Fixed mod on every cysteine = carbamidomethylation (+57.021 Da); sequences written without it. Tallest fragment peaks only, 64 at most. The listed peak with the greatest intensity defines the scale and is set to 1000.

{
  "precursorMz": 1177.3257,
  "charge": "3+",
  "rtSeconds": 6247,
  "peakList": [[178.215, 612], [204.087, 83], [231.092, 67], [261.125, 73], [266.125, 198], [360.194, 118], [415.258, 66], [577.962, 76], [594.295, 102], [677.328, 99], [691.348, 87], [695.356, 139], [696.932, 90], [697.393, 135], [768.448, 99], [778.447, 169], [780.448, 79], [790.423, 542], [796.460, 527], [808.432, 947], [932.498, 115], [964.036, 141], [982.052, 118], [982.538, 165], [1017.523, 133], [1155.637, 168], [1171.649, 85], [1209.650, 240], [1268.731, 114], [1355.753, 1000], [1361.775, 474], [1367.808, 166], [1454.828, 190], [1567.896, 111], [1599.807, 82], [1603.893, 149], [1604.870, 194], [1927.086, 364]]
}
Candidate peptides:
1. HQQTVTIPPKSSLSVPYVIVPLKTGQQEVEVK (highly likely, 90%)
Modified residues: none; Formula: C160H265N41O48; Monoisotopic mass: 3528.9556 Da; Mass error: -0.1 ppm; Residues the ladder does not order: H1-Q2, Q3-V5, P8-V15, P16-Y17, P21-K23, T24-K32
Labelled peaks:
int. PY	261.125
b(2)	266.125
int. VPY	360.194
int. TVTI	415.258
b(5)	594.295
b(6)-18	677.328
b(6)	695.356
b(7)-18	790.423
b(7)	808.432
b(17)^2+	932.498
y(17)^2+	964.036
b(18)^2+	982.052
y(9)	1017.523
p-17^3+	1171.649
y(12)	1355.753
y(25)^2+	1361.775
y(13)	1454.828
y(14)	1567.896
b(15)	1603.893
y(17)	1927.086

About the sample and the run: The sample is from Macaca mulatta. Aged female rhesus monkeys received a cortical injury to the hand area of primary motor cortex and were given intravenous vehicle (PBS) or mesenchymal stromal cell-derived extracellular vesicles; brain tissue, CSF and plasma proteomes were profiled over time. These runs are depleted plasma collected 14 days after injury, before the second infusion, from six monkeys. High Select depletion of abundant plasma proteins, detergent-cocktail extraction, precipitation and on-pellet trypsin digestion (SEPOD); nano-LC on 65 cm CSH C18 column, 180 min gradient, Orbitrap Fusion Lumos DDA, 240k MS1, HCD MS2 in Orbitrap. Experimental condition: material: depleted plasma; health: cortical injury of primary motor cortex; time: 14 days after injury (before second infusion). Peptides were generated by digestion with trypsin. The measurements used Orbitrap Fusion Lumos as the mass spectrometer and HCD for fragmentation.